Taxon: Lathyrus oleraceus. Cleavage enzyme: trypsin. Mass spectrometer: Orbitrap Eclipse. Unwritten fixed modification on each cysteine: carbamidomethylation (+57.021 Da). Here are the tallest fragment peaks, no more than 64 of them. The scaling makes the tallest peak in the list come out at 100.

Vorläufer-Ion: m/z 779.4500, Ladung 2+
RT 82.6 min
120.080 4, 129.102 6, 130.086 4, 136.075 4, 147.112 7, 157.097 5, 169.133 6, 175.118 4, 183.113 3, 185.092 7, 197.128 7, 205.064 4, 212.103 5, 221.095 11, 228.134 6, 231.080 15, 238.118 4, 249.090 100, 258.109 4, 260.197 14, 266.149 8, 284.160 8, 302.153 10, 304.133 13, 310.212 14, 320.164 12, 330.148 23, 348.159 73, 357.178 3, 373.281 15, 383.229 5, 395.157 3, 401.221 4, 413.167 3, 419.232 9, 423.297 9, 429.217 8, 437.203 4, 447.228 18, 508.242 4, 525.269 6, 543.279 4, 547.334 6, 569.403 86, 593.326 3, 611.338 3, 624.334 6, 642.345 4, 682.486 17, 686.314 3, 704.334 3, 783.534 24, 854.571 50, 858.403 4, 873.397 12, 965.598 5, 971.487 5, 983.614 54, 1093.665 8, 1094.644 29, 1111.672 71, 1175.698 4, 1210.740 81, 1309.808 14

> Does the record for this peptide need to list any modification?
The answer is yes: oxidation on M1.

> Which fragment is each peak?
147.11 is y1; 260.20 is y2; 373.28 is y3; 569.40 is y5; 682.49 is y6; 783.53 is y7; 854.57 is y8; 983.61 is y9; 1111.67 is y10; 1210.74 is y11; 1309.81 is y12; 249.09 is b2; 348.16 is b3; 447.23 is b4; 704.33 is b6; 129.10 is y1-H2O; 130.09 is y1-NH3; 965.60 is y9-H2O; 1093.67 is y10-H2O; 1094.64 is y10-NH3; 547.33 is y10-H2O++; 185.09 is b2-CH4SO; 231.08 is b2-H2O; 284.16 is b3-CH4SO; 330.15 is b3-H2O; 383.23 is b4-CH4SO; 429.22 is b4-H2O; 686.31 is b6-H2O; 858.40 is b8-H2O; 971.49 is b9-H2O; 221.10 is a2; 320.16 is a3; 419.23 is a4; 169.13 is int. PV-CO; 197.13 is int. PV; 228.13 is int. VQ; 258.11 is int. QE; 310.21 is int. LPV; 357.18 is int. VQE; 423.30 is int. LPVI

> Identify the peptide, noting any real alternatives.
- M(+15.99)TVVQEATLPVILK | 99%

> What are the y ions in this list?
y1, y2, y3, y5, y6, y7, y8, y9, y10, y11 and y12.

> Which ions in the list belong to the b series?
b2, b3, b4 and b6.

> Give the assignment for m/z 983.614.
m/z 983.614 is identified as y9, representing the last 9 residues (EATLPVILK), charge 1+.

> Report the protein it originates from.
ATP-dependent RNA helicase (KIW84_045452, A0A9D4XNA1, Pisum sativum), residues 241 to 254.